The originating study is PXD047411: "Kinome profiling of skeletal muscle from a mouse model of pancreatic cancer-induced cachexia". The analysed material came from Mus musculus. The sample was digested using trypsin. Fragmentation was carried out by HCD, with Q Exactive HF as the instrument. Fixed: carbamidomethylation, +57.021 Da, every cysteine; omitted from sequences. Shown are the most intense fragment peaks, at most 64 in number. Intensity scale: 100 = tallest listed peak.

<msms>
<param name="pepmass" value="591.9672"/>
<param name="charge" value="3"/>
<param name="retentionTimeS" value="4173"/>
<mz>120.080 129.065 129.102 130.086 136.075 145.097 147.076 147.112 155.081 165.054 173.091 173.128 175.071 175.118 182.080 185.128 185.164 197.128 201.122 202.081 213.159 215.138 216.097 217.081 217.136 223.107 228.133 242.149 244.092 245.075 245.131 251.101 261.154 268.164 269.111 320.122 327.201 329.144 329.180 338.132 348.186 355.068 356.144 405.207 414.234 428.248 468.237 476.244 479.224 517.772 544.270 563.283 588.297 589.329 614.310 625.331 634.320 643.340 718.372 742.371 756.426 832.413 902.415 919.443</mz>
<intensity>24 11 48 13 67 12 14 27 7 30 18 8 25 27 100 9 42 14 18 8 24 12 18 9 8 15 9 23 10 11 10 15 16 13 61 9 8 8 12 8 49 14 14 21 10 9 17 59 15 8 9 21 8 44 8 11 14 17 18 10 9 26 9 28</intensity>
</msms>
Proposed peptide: ATLQAEQLSNELATER
Confidence: confident, 99%
Modifications: none
Theoretical neutral mass: 1772.8905 Da
Cleavages seen: 11 of 15
Protein match: Myosin-11 (Myh11, O08638)
Protein positions: 1762-1777
Species: Mus musculus
Observed mass: 1772.880 Da
Marked peaks:
145.097 → a2
155.081 → b2-H2O
173.091 → b2
175.118 → y1
268.164 → b3-H2O
329.144 → int QAE
329.180 → int QLS
405.207 → y3
414.234 → b4
468.237 → b5-NH3
476.244 → y4
589.329 → y5
614.310 → b6
718.372 → y6
742.371 → b7
832.413 → y7
902.415 → y8-NH3
919.443 → y8